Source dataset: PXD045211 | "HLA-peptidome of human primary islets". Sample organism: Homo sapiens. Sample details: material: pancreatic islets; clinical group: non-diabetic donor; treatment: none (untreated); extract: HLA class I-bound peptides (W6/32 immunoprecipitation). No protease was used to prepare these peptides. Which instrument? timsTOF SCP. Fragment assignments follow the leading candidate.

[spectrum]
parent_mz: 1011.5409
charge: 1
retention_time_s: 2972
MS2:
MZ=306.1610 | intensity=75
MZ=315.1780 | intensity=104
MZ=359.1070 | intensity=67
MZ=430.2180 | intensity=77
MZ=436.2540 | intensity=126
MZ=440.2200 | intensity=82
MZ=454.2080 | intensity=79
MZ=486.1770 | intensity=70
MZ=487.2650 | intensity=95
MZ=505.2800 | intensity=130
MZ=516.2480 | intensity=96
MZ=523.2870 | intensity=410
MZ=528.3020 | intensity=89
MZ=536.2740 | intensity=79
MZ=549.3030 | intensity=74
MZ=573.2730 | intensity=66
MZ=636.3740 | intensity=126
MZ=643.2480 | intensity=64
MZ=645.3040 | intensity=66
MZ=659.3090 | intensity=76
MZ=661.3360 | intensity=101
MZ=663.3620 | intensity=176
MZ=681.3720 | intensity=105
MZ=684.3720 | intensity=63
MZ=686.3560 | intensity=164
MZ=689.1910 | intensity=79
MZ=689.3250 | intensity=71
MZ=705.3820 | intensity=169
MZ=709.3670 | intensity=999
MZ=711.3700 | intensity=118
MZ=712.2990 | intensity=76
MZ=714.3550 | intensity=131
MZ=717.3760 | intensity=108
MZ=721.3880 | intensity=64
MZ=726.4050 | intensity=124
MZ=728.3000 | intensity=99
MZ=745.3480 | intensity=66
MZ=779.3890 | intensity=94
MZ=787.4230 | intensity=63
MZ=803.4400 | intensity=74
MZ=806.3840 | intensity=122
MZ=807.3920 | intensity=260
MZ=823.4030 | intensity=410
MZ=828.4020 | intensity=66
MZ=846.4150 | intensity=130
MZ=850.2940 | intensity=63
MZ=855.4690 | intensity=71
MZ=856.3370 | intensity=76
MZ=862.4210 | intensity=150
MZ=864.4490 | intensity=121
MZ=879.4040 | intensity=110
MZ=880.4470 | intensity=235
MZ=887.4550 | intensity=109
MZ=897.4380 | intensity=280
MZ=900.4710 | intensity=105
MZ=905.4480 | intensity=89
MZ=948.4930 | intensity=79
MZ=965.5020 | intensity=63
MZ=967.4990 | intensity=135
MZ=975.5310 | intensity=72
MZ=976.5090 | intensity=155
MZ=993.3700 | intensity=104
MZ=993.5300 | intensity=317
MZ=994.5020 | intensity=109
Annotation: 709.37: b6, 523.29: b5, 823.40: b7, 686.36: y6-18, 862.42: b8-18, 505.28: b5-18, 436.25: b4, 806.38: b7-17, 994.50: p-17, 681.37: a6, 516.25: int. KSWN, 803.44: y7
Leading candidate: [-17.0265]-QPVKSWNGL
Assignment confidence: near certain, 99%
Chemical formula: C47H70N12O13
Precursor mass error: +14.9 ppm
Share of listed intensity explained: 34%
Bonds covered: 5 of 8
Organism: Homo sapiens